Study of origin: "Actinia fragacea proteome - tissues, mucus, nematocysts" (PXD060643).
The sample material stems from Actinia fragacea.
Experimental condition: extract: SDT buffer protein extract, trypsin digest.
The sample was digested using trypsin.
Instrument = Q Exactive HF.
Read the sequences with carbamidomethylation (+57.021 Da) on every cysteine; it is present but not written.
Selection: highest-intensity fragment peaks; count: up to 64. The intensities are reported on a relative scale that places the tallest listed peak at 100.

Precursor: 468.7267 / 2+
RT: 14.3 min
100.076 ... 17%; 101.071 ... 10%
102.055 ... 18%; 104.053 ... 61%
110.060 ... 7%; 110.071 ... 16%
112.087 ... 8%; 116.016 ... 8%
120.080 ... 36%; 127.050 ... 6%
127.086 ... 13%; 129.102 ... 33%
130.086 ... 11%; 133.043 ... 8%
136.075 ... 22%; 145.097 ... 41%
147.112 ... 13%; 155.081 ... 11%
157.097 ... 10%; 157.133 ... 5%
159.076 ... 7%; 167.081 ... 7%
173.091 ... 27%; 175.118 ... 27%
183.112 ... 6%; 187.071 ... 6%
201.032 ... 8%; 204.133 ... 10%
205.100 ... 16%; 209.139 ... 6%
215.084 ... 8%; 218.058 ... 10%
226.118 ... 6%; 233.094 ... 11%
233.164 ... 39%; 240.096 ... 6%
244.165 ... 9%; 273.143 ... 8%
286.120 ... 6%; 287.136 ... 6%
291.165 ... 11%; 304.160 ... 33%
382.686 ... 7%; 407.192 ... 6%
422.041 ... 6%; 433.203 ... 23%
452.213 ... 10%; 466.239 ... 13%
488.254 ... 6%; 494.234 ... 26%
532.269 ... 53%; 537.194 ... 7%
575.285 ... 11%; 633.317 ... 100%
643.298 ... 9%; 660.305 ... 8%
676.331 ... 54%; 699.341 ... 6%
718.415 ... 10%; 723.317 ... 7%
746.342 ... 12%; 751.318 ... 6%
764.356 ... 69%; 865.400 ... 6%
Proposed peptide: ATMTVEER
ID confidence: very high, 99%
Molecular formula: C37H65N11O15S
Calculated mass: 935.4382 Da
Cleavages seen: 7 of 7
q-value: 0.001
Assigned peaks:
102.055: imm(E)
104.053: imm(M)
112.087: imm(R-NH3)
145.097: a2+
155.081: b2-H2O+
173.091: b2+
175.118: y1+
205.100: int(TM-CO)
215.084: int(TM-H2O)
233.094: int(TM)
286.120: b3-H2O+
287.136: y2-NH3+
304.160: y2+
382.686: y6++
433.203: y3+
532.269: y4+
633.317: y5+
746.342: y6-H2O+
764.356: y6+
865.400: y7+